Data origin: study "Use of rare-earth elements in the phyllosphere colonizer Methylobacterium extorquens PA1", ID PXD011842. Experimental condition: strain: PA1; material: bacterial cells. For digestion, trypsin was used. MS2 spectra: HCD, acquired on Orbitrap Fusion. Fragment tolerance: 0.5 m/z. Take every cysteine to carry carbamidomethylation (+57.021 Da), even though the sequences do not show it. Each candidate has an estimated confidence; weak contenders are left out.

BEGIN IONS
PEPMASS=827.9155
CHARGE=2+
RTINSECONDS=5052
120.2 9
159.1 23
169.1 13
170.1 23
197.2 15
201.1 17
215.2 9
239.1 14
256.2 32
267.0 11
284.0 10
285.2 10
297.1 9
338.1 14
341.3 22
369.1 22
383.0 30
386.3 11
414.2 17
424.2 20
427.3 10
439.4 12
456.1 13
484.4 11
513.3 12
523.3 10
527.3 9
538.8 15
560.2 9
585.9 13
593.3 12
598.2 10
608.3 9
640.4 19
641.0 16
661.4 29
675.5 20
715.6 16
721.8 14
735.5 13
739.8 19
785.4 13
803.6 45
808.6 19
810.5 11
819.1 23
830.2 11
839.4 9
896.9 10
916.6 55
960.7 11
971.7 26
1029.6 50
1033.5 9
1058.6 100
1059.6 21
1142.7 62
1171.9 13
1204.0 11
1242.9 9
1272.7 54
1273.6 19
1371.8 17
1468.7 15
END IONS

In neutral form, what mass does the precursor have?
The m/z less the proton mass (1.00728), all multiplied by 2, is 1653.816 Da.

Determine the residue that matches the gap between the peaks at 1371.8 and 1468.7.
The gap equals 96.9 and corresponds to proline (P), which has a residue mass of 97.1.

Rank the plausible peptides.
WPVTLSYFTAGAGER
Chance of being right: 99%
Close rivals: none in contention

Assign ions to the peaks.
y7 at 661.4 | y8 at 808.6 | y10 at 1058.6 | y12 at 1272.7 | y13 at 1371.8 | y14 at 1468.7 | b4 at 484.4 | a2 at 256.2 | p-18^2 at 819.1 | Imm-F at 120.2 | y10 13C at 1059.6 | y12 13C at 1273.6